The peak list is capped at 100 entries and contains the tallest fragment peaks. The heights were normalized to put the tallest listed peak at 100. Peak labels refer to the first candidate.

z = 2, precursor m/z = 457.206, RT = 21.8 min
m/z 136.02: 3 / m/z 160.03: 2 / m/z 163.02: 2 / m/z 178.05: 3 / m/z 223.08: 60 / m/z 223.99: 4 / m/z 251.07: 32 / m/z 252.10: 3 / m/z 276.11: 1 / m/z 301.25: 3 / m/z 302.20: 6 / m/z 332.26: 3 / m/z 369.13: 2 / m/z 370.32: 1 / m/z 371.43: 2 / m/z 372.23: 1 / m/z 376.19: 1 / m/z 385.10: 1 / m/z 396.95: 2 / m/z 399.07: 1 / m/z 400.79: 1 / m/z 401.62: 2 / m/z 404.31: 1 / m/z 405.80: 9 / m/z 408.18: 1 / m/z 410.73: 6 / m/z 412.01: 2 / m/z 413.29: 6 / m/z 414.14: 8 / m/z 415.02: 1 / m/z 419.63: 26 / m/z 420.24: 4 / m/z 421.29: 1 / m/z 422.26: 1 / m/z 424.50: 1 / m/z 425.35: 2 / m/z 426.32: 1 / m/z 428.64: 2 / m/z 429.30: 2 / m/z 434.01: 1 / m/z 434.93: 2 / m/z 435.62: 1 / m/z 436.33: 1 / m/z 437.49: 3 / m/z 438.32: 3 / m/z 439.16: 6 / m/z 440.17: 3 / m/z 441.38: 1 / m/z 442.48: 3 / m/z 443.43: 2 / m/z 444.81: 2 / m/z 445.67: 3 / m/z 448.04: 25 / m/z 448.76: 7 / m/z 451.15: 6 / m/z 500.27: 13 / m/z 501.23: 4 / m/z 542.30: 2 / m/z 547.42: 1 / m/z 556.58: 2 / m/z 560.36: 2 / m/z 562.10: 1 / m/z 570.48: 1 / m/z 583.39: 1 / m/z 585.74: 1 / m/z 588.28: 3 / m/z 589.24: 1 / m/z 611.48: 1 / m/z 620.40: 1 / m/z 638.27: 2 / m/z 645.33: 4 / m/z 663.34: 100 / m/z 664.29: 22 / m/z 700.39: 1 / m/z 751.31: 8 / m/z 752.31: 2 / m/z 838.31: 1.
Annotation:
y4	413.29
y5	500.27
y6	663.34
y6^2+	332.26
b2	251.07
b3	414.14
b4	501.23
b5	638.27
b6	751.31
b7^2+	419.63
y6-H2O	645.33
a2	223.08
parent-H2O^2+	448.04
Y immonium	136.02
b3 iso1	415.02
y6 iso1	664.29
b6 iso1	752.31
Leading candidate: SYYSHLSG 0.99
Modifications: none; Calculated mass: 912.3977 Da; Explained intensity: 70%; Bonds covered: 6 of 7; Specificity: one end was not made by the enzyme; Order taken from the database: S1-Y2

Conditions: Sample details: run type: standard; material: synthetic tryptic peptide pool. The mass spectrometer used was Orbitrap Fusion ETD, with CID as the fragmentation method. Fragments were measured at unit resolution, so match them within 0.5 m/z. Material: synthetic peptides.